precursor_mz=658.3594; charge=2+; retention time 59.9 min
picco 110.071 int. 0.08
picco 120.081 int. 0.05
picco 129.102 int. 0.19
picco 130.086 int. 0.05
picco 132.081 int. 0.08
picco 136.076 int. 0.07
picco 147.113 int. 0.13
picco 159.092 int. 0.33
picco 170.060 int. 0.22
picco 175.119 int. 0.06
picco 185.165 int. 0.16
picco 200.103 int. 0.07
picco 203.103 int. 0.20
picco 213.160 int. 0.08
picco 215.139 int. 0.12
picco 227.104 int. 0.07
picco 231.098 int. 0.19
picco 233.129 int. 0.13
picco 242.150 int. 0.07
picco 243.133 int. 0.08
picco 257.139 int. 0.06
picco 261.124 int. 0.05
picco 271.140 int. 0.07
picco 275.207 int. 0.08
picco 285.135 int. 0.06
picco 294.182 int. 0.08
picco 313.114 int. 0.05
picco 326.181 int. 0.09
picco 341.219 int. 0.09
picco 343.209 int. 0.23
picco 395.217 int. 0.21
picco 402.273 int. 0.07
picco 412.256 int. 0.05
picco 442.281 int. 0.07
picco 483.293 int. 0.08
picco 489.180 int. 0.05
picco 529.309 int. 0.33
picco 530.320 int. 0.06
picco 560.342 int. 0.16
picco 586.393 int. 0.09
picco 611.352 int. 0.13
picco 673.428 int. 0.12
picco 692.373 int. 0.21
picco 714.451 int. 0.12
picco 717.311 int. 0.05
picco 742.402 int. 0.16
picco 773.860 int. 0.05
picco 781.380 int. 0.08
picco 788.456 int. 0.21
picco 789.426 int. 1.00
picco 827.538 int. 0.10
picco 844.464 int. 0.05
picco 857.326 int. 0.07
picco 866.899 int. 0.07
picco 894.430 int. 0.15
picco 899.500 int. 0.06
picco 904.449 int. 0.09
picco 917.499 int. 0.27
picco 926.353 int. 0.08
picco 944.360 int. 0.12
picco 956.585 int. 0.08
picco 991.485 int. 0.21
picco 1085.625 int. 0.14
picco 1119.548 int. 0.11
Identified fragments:
m/z 147.113: y1
m/z 402.273: y4
m/z 586.393: y6
m/z 714.451: y7
m/z 827.538: y8
m/z 956.585: y9
m/z 1085.625: y10
m/z 231.098: b2
m/z 489.180: b4
m/z 129.102: y1-H2O
m/z 130.086: y1-NH3
m/z 203.103: a2
Hits:
1. TEEELQAILAAK 0.90
Modified residues: none; Chemical formula: C57H98N14O21; Monoisotopic mass: 1314.7031 Da; Mass error: +0.9 ppm; Share of listed intensity explained: 17%; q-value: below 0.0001; Protein match: Suppressor of SWI4 1 homolog (Ppan, Q91YU8); Organism: Mus musculus; Observed mass: 1314.704 Da; Order not shown by the fragments: T1-E2, A7-I8, L9-A11
Apparently also in the isolation window: LVQAAQMLQSDPYSVPAR, charge 3, m/z 658.68; its peaks: y1 175.119, b2 213.160, b3 341.219, y3 343.209, b4 412.256, y4 442.281, b5 483.293, y5 529.309, b6 611.352, y6 692.373, y7 789.426, y8 904.449, y9 991.485, y10 1119.548

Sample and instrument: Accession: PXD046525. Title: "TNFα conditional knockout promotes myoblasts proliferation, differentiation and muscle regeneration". The sample was obtained from Mus musculus. Enzymatic digestion was performed using trypsin. The fragmentation method was HCD, and the measurements were made on Orbitrap Exploris 480.